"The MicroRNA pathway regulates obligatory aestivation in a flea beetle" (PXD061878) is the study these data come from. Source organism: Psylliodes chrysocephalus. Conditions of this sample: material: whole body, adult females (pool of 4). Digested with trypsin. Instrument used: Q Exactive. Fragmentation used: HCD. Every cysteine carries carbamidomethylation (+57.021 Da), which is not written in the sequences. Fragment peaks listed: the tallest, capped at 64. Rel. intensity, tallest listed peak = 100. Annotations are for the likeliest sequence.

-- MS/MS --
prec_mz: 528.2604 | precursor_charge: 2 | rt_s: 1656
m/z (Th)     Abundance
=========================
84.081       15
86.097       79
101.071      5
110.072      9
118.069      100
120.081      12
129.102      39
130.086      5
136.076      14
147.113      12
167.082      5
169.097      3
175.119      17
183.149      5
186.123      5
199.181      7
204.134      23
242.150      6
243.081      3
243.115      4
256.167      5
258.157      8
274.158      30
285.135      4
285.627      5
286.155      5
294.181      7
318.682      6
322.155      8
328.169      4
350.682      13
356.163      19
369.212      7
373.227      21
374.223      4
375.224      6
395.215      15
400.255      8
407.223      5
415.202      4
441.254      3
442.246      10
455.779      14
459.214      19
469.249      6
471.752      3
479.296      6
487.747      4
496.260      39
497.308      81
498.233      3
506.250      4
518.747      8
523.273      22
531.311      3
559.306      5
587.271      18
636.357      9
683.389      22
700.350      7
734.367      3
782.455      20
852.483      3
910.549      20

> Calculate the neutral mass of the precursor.
In daltons, 1054.506, from (m/z − 1.00728) × 2.

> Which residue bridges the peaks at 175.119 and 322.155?
The gap equals 147.036 and corresponds to methionine (M) with oxidation, which has a residue mass of 147.035.

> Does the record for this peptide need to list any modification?
Yes, modified as follows: cyclisation to pyroglutamate on the N-terminus and oxidation on M7.

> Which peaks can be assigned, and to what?
86.097 = imm(L/I); 101.071 = imm(Q); 110.072 = imm(H); 175.119 = y1; 243.081 = b2; 258.157 = y2-64; 285.627 = y4-17^2; 318.682 = y5-64^2; 322.155 = y2; 328.169 = a3; 350.682 = y5^2; 356.163 = b3; 375.224 = y6-64^2; 395.215 = y3-64; 407.223 = y6^2; 441.254 = a4; 459.214 = y3; 469.249 = b4; 496.260 = precursor-64^2; 523.273 = y4-64; 587.271 = y4; 636.357 = y5-64; 700.350 = y5; 734.367 = b6

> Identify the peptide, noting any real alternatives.
1. (pyro)-QMLLQHM(ox)R - high, 99%

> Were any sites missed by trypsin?
Zero.

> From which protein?
Uncharacterized protein (PSYICH_LOCUS1702, A0A9P0CBI3), residues 231 to 238; number of other genes with the same peptide: 1.